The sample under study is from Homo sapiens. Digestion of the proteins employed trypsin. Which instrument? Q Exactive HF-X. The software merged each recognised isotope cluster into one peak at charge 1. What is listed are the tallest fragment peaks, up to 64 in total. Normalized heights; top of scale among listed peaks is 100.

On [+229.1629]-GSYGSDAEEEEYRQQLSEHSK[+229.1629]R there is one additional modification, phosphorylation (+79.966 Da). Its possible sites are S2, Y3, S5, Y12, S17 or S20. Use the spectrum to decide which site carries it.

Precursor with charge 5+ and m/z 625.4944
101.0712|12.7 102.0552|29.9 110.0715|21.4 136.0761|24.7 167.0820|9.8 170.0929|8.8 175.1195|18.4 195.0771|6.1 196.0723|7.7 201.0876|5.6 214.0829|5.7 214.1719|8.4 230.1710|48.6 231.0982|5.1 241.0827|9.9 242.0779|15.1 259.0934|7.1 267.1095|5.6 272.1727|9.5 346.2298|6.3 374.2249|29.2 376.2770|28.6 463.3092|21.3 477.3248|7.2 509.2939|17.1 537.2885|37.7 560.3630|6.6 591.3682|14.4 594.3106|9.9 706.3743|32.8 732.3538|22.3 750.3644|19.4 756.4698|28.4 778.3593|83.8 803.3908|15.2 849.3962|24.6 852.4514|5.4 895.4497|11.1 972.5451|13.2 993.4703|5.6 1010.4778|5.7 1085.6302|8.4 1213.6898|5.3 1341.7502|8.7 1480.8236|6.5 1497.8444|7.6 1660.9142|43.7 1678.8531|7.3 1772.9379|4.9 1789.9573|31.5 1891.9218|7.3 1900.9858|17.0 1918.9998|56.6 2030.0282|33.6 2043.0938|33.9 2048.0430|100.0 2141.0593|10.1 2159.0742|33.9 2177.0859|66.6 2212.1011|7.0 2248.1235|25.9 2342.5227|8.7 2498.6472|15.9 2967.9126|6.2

Localization to S5 is in line with b3 at 537.2885 and b4 at 594.3106; localization to Y3 is not. Compatible with b2 at 374.2249, b3 at 537.2885 and b4 at 594.3106: S5. Not compatible: S2. Modification at S5 explains y13 at 1918.9998, y14 at 2048.0430 and y15 at 2177.0859; modification at Y12 does not. Site: S5. Peptide: [+229.1629]-GSYGS[+79.9663]DAEEEEYRQQLSEHSK[+229.1629]R.

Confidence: secure
Fragment ions: 101.0712: immonium Q, 102.0552: immonium E, 110.0715: immonium H, 136.0761: immonium Y, 175.1195: y1, 201.0876: int. AE, 230.1710: tag ion, 231.0982: int. EE-CO, 241.0827: int. EE-H2O, 259.0934: int. EE, 267.1095: int. EH, 346.2298: a2, 374.2249: b2, 509.2939: a3, 537.2885: b3, 594.3106: b4, 756.4698: y4, 778.3593: b6-H3PO4, 849.3962: b7-H3PO4, 972.5451: y6, 1085.6302: y7, 1213.6898: y8, 1341.7502: y9, 1480.8236: y10-NH3, 1497.8444: y10, 1660.9142: y11, 1772.9379: y12-NH3, 1789.9573: y12, 1900.9858: y13-H2O, 1918.9998: y13, 2030.0282: y14-H2O, 2048.0430: y14, 2159.0742: y15-H2O, 2177.0859: y15, 2248.1235: y16